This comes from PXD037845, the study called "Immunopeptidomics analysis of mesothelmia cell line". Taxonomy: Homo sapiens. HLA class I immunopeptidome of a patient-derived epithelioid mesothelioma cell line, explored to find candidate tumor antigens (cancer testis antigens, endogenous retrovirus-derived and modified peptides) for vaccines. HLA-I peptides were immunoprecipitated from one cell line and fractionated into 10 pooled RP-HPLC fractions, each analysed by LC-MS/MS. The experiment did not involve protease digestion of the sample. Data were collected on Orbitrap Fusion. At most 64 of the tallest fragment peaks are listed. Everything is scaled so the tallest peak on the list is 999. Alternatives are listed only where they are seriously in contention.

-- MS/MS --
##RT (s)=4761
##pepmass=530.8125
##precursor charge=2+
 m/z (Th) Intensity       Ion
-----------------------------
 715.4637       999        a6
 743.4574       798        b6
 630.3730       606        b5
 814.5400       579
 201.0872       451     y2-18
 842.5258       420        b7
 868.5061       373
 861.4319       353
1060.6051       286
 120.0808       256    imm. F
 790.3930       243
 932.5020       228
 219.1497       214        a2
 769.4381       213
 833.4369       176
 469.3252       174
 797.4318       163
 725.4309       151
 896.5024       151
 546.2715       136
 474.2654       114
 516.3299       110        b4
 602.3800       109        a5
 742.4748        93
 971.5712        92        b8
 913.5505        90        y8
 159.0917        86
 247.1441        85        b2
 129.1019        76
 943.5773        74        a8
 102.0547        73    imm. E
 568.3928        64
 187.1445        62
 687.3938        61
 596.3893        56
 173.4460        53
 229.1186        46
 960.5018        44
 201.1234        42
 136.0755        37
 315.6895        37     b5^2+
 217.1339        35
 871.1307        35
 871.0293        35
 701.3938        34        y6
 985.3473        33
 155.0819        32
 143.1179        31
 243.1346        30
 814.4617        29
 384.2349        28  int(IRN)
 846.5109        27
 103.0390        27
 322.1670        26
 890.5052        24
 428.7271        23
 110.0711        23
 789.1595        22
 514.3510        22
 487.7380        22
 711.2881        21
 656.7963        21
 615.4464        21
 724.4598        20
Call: FVIRNIVEA - very strong, 99%
Modifications: none | Precursor error: +2.6 ppm | Backbone bonds with an ion: 8 of 8 | Neutral mass: 1059.610 Da | Order taken from the database: none